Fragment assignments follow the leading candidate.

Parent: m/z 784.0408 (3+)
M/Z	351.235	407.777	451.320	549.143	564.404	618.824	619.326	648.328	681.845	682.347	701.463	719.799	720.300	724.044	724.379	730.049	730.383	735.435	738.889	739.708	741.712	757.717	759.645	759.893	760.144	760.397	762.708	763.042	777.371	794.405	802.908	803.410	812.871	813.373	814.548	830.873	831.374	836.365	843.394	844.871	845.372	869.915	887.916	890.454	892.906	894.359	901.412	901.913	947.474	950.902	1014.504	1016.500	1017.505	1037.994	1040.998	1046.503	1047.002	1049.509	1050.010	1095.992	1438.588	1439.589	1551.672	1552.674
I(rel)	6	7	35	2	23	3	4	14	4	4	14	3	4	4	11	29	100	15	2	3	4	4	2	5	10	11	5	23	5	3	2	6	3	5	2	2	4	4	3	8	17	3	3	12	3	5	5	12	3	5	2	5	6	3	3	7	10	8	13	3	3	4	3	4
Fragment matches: 451.320 is y1, 564.404 is y2, 701.463 is y3, 351.235 is y3++, 814.548 is y4, 407.777 is y4++, 618.824 is y7++, 648.328 is b3, 777.371 is b4, 890.454 is b5, 947.474 is b6, 681.845 is y9-H3PO4++, 802.908 is y11-H3PO4++, 1016.500 is b7-H3PO4, 1438.588 is b10-H3PO4, 1551.672 is b11-H3PO4, 844.871 is b12-H3PO4++, 901.412 is b13-H3PO4++, 762.708 is precursor-CH4SO+++, 619.326 is y7++ iso1, 682.347 is y9-H3PO4++ iso1, 845.372 is b12-H3PO4++ iso1, 1017.505 is b7-H3PO4 iso1, 1439.589 is b10-H3PO4 iso1, 1552.674 is b11-H3PO4 iso1
Candidate peptides:
1. [TMTpro]-NNDEIGS[Phospho]C[Carbamidomethyl]M[Oxidation]DIHIK[TMTpro] (0.99)
PTMs: a TMTpro tag on the N-terminus, phosphorylation on S7, carbamidomethylation on C8, oxidation on M9 and a TMTpro tag on K14; Molecular formula: C82[13C]14H159N22[15N]4O35PS2; Precursor error: +0.6 ppm; Explained intensity: 37%; Protein's organism: Plasmodium falciparum; Residues the ladder does not order: N1-D3, C8-D10

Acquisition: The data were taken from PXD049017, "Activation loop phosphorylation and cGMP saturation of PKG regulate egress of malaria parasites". The sample was sourced from Plasmodium falciparum 3D7. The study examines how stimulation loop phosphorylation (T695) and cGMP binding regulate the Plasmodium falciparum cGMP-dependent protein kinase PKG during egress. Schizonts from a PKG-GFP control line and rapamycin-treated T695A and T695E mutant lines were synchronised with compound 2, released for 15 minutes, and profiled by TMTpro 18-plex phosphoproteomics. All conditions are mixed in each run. Sample details: strain: 3D7; material: schizonts; treatment: compound 2 for 2 h then washout for 15 min; extract: phosphopeptides (SMOAC TiO2 and Fe-NTA), high pH reversed-phase fraction; tmt mix: PKG-GFP control, pkg T695A and pkg T695E lines (rapamycin treated), 3 biological x 2 technical replicates; fraction: 4. Protein digestion was performed with trypsin. Tandem mass spectra were obtained on Orbitrap Eclipse by means of CID fragmentation.